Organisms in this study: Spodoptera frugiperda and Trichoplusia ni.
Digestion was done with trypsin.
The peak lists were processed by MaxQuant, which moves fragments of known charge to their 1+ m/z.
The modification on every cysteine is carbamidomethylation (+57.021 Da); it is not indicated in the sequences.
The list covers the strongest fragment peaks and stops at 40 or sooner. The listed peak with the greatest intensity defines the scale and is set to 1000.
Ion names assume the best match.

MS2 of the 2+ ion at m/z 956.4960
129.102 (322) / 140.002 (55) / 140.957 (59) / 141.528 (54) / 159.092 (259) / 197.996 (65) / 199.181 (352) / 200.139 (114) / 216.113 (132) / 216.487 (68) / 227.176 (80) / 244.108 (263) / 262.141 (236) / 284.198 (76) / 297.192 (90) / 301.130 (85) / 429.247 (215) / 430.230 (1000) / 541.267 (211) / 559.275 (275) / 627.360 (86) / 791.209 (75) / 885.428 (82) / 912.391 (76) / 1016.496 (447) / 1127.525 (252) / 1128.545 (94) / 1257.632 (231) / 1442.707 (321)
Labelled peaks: y2 at 262.141, y4 at 430.230, y5 at 559.275, y10 at 1016.496, y12 at 1257.632, y14 at 1442.707, b2 at 227.176, b3 at 284.198, y5-18 at 541.267, y8-17 at 885.428, y11-17 at 1127.525, a2 at 199.181, AK internal at 200.139, GW-28 internal at 216.113, GW internal at 244.108, PAK internal at 297.192, GWG internal at 301.130, Imm-W at 159.092
Proposed peptide: LIGWGQIQGGETIEPAKN[Deamidated]
Certainty: 90%
Modifications: deamidation on N18 | Formula: C85H134N22O28 | Mass error: +1.9 ppm | Bonds covered: 8 of 17 | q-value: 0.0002 | Residues whose order the peaks leave open: G5-Q6, I7-Q8, G9-I13, P15-A16, K17-N18